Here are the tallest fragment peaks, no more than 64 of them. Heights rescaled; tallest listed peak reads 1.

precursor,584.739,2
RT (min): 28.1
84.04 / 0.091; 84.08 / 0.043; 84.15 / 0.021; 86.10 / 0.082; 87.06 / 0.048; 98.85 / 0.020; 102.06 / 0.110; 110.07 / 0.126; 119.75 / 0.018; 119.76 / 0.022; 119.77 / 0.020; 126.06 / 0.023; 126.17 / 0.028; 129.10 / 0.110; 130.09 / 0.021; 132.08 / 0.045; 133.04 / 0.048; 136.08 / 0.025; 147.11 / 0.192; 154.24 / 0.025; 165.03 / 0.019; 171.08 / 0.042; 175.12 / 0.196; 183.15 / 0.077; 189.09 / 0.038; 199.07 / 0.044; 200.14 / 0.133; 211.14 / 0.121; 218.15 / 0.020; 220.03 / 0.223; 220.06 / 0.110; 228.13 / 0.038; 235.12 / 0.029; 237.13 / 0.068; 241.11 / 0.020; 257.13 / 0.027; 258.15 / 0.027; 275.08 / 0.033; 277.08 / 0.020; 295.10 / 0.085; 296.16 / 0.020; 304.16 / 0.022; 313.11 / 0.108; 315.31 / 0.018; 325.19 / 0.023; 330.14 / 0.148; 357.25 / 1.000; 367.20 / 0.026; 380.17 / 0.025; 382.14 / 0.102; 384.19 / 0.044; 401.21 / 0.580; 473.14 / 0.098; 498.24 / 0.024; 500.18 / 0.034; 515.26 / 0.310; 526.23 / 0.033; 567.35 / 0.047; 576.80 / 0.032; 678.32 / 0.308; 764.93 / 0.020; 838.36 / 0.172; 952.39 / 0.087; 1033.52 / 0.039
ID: ESNC(cam)YNPER (near certain)
Mods: carbamidomethylation on C4 | Share of listed intensity explained: 40% | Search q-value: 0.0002 | Taxon: Drosophila melanogaster | Neutral mass: 1167.463 Da | Stretches of unproven order: E1-S2
Annotated peaks:
mz,ion
84.04,imm. E-H2O
87.06,imm. N
102.06,a1
133.04,imm. C(cam)
136.08,imm. Y
175.12,y1
189.09,a2
199.07,b2-H2O
304.16,y2
313.11,b3-H2O
384.19,y3-NH3
401.21,y3
473.14,b4-H2O
515.26,y4
678.32,y5
838.36,y6
952.39,y7

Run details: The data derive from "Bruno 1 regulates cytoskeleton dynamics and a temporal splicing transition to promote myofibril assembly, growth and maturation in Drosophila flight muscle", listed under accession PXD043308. The biological material was derived from Drosophila melanogaster. Dissected flight muscle (30 flies per sample) processed with iST kit (trypsin); peptides separated on 25 cm C18 nanoLC column, 100 min gradient; Q Exactive HF, data-dependent top-10 acquisition, label-free. The sample: material: flight muscle. Digestion protease: trypsin. Instrument and fragmentation method: Q Exactive HF, HCD.